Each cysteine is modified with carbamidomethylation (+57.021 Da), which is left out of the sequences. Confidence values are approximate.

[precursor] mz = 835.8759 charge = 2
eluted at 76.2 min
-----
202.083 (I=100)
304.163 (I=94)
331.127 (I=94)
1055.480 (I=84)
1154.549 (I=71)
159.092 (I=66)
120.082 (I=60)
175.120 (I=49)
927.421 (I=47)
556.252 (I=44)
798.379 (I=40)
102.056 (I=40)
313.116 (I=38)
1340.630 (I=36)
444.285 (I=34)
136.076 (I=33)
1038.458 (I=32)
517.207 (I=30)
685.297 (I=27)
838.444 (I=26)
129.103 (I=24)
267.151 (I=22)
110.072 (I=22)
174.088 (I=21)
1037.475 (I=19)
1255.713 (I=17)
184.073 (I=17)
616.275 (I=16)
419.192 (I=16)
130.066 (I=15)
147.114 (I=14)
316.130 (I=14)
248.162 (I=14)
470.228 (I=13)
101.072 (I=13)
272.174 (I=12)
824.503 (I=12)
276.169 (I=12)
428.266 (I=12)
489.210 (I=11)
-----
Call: NSEWVQELEHDER
Certainty: high, 99%
Modified residues: none
Molecular formula: C70H103N21O27
Calculated monoisotopic mass: 1669.7332 Da
Precursor error: +2.4 ppm
Bond coverage: 11 of 12
Measured neutral mass: 1669.737 Da
Peak annotations:
101.072: immonium Q
102.056: immonium E
110.072: immonium H
159.092: immonium W
174.088: a2
175.120: y1
184.073: b2-H2O
202.083: b2
304.163: y2
313.116: b3-H2O
316.130: int. EW
331.127: b3
419.192: y3
489.210: a4
517.207: b4
556.252: y4
616.275: b5
685.297: y5
798.379: y6
927.421: y7
1037.475: y8-H2O
1038.458: y8-NH3
1055.480: y8
1154.549: y9
1340.630: y10

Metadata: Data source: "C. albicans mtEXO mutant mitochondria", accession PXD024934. Organism of origin: Candida albicans. The sample: material: isolated mitochondria; extract: FASP trypsin digest. Protease for the digest: trypsin. Peptides were fragmented with HCD and the spectra were recorded on LTQ Orbitrap Elite.